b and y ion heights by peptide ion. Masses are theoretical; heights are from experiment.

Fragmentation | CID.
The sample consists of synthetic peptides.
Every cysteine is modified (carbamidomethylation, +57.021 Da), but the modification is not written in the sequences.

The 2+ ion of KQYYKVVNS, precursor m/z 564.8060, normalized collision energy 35
220.093(20) = y2
257.161(10) = b2
292.147(10) = b4^2+
319.161(8) = y3
356.195(2) = b5^2+
405.729(1) = b6^2+
418.230(18) = y4
420.224(11) = b3
455.263(21) = b7^2+
500.759(14) = y8^2+
512.285(30) = b8^2+
546.325(36) = y5
583.287(18) = b4
709.388(29) = y6
711.382(27) = b5
810.451(26) = b6
872.451(91) = y7
909.519(57) = b7
1000.510(100) = y8

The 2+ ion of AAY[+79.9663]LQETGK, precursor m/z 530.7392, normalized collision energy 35
204.134(7) = y2
305.182(26) = y3
386.111(56) = b3
434.225(42) = y4
459.702(3) = y7^2+
495.221(52) = y8^2+
499.195(27) = b4
562.283(40) = y5
627.254(23) = b5
675.367(47) = y6
756.296(17) = b6
857.344(7) = b7
914.366(2) = b8
918.397(100) = y7
989.434(3) = y8

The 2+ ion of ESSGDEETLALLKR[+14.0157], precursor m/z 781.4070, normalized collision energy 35
317.230(8) = y2
361.135(1) = b4
414.787(8) = y7^2+
430.314(35) = y3
476.162(9) = b5
479.308(5) = y8^2+
543.398(45) = y4
543.830(32) = y9^2+
601.343(11) = y10^2+
605.205(5) = b6
614.435(63) = y5
629.854(27) = y11^2+
673.370(78) = y12^2+
716.886(100) = y13^2+
727.519(40) = y6
734.247(8) = b7
828.567(55) = y7
835.295(3) = b8
948.379(6) = b9
957.609(43) = y8
1019.416(6) = b10
1086.652(40) = y9
1132.500(5) = b11
1201.679(5) = y10
1245.584(10) = b12
1258.700(9) = y11
1345.732(6) = y12
1373.679(11) = b13

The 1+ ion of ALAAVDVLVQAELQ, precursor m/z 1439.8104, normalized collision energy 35
541.298(2) = b6
640.366(7) = b7
687.367(2) = y6
753.451(22) = b8
800.451(2) = y7
852.519(35) = b9
899.520(1) = y8
980.578(25) = b10
1014.547(1) = y9
1051.615(49) = b11
1180.657(89) = b12
1293.741(100) = b13

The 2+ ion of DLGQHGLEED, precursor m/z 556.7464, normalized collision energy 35
229.118(11) = b2
263.087(14) = y2
286.140(1) = b3
392.130(13) = y3
414.198(2) = b4
425.706(7) = b8^2+
442.691(23) = y8^2+
490.228(100) = b9^2+
499.233(6) = y9^2+
608.279(1) = b6
699.294(4) = y6
721.363(51) = b7
850.405(65) = b8
884.374(36) = y8
979.448(13) = b9

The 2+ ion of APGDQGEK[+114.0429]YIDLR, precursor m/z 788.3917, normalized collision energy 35
226.119(2) = b3
288.203(100) = y2
341.146(21) = b4
403.230(29) = y3
449.207(4) = b8^2+
461.261(2) = y6^2+
469.204(14) = b5
516.314(17) = y4
526.226(4) = b6
530.738(8) = b9^2+
554.293(3) = y8^2+
587.280(27) = b10^2+
618.323(16) = y9^2+
644.794(12) = b11^2+
655.268(20) = b7
675.836(21) = y10^2+
679.377(55) = y5
701.336(29) = b12^2+
704.347(41) = y11^2+
752.873(91) = y12^2+
897.406(13) = b8
921.515(32) = y6
1050.558(13) = y7
1060.469(8) = b9
1107.579(40) = y8
1173.553(18) = b10
1235.638(26) = y9
1288.580(90) = b11
1350.665(4) = y10
1401.664(12) = b12
1407.686(11) = y11

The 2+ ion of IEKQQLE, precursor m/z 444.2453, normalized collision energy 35
148.060(14) = y1
243.134(39) = b2
261.145(12) = y2
314.177(2) = b5^2+
323.182(1) = y5^2+
371.229(35) = b3
387.703(22) = y6^2+
389.203(2) = y3
499.287(5) = b4
517.262(4) = y4
627.346(13) = b5
645.357(100) = y5
740.430(32) = b6
774.399(21) = y6

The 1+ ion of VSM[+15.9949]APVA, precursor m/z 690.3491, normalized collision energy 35
286.176(47) = y3
334.143(15) = b3
357.213(22) = y4
405.180(97) = b4
502.233(13) = b5
504.249(17) = y5
591.281(7) = y6
601.301(100) = b6